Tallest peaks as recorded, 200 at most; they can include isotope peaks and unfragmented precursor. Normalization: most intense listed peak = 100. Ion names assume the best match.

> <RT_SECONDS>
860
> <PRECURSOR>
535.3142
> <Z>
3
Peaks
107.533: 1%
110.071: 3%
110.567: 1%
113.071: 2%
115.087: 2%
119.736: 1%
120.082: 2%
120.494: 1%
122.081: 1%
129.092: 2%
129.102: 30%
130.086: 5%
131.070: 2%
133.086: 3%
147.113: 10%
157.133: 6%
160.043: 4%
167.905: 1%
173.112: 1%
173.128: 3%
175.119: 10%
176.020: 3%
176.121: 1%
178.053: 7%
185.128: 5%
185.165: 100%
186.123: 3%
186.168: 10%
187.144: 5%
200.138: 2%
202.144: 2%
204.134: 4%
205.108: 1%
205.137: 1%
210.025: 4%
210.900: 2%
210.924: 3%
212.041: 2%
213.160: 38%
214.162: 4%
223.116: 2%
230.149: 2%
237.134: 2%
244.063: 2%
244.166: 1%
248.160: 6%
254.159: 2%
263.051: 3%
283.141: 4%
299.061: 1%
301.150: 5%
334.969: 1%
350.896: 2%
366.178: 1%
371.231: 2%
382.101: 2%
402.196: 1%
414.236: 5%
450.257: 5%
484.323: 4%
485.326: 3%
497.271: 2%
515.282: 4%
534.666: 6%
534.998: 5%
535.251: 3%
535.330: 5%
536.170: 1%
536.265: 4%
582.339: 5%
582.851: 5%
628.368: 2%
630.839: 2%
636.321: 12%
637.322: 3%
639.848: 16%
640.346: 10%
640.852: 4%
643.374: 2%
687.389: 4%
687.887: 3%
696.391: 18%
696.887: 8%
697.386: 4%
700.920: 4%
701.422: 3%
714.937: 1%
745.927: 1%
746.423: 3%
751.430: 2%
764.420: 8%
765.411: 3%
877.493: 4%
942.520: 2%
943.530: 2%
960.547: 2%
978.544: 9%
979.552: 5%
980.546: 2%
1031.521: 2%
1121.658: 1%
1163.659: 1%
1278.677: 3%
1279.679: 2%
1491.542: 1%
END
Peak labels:
147.113,y1
248.160,y2
450.257,y4
636.321,y6
764.420,y7
877.493,y8
978.544,y9
1163.659,y11
582.339,y11^2
1278.677,y12
639.848,y12^2
696.391,y13^2
745.927,y14^2
213.160,b2
628.368,b12^2
129.102,y1-H2O
130.086,y1-NH3
230.149,y2-H2O
960.547,y9-H2O
630.839,y12-H2O^2
687.389,y13-H2O^2
185.165,a2
186.123,int(GK)
301.150,int(N[Deamidated]GK)
402.196,int(N[Deamidated]GKT)
414.236,int(IN[Deamidated]GK)
186.168,a2 iso1
214.162,b2 iso1
637.322,y6 iso1
640.346,y12^2 iso1
640.852,y12^2 iso2
687.887,y13-H2O^2 iso1
696.887,y13^2 iso1
697.386,y13^2 iso2
979.552,y9 iso1
1279.679,y12 iso1
Peptide: LVIN[Deamidated]GKTLKGETTTK (very strong, 99%)
PTMs: deamidation on N4 | Precursor error: +1.0 ppm | Intensity explained: 66% | Bond coverage: 12 of 14 | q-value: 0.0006 | Protein match: Immunoglobulin G-binding protein G (spg, P06654) | Protein positions: 301-315 | Species: Streptococcus sp.

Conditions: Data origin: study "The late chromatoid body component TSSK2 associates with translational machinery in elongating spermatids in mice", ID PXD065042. Sample source (organism): Mus musculus. Recorded for this sample: strain: C57BL/6; material: testis lysate; treatment: anti-TSSK2 immunoprecipitation; extract: co-immunoprecipitation on Protein G beads. The sample was digested using trypsin. Precursors were fragmented using HCD; instrument: Q Exactive HF.